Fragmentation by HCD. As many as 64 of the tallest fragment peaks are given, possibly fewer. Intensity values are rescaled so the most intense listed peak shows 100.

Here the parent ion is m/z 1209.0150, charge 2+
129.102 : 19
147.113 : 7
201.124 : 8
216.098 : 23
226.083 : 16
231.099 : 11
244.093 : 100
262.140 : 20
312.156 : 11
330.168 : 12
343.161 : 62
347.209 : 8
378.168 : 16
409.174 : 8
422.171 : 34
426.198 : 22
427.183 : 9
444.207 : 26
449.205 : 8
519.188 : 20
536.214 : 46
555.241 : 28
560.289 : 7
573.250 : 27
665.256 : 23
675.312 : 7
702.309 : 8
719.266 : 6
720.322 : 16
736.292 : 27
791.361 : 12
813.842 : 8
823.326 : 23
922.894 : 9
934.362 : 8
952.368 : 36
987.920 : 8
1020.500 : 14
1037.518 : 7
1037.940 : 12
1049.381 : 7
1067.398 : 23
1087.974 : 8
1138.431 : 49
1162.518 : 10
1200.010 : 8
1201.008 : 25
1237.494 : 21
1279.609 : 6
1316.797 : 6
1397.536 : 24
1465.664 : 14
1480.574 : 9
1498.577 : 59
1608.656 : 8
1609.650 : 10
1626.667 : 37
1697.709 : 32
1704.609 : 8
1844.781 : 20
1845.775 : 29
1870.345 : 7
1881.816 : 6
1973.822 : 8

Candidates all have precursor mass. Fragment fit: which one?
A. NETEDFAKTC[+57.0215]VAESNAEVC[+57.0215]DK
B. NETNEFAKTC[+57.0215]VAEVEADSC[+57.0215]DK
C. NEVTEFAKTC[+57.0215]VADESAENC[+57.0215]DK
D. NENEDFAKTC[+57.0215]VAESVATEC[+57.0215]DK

C

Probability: 99%
Fragment assignments: b2 at 244.093, b3 at 343.161, y13 at 1498.577, y10 at 1138.431, y4 at 536.214, y14 at 1626.667, y8 at 952.368, y3 at 422.171, y15 at 1697.709, y16 isotope at 1845.775, b5-H2O at 555.241, y6 at 736.292, b5 at 573.250, b4 at 444.207, y12 at 1397.536, y7 at 823.326, y9 at 1067.398, y5 at 665.256, a2 at 216.098, b4-H2O at 426.198, y11 at 1237.494, y16 at 1844.781, y4-NH3 at 519.188, y2 at 262.140, y1-H2O at 129.102, b6 at 720.322, b2-H2O at 226.083, int. TEF at 378.168, b9 at 1020.500, b13 at 1465.664, int. EVT at 330.168, b7 at 791.361, y18++ at 1037.940, int. TE at 231.099, int. EVT-H2O at 312.156, b10-H2O at 1162.518, y14-NH3 at 1609.650, y16++ at 922.894, y13-H2O at 1480.574, b4-NH3 at 427.183, y14-H2O at 1608.656, prec-H2O++ at 1200.010, int. VT at 201.124, y8-H2O at 934.362, int. FAK at 347.209, int. TEFA at 449.205, b6-H2O at 702.309, y14++ at 813.842, y17 at 1973.822, y9-H2O at 1049.381, y1 at 147.113, b17 at 1881.816, y6-NH3 at 719.266, b11 at 1279.609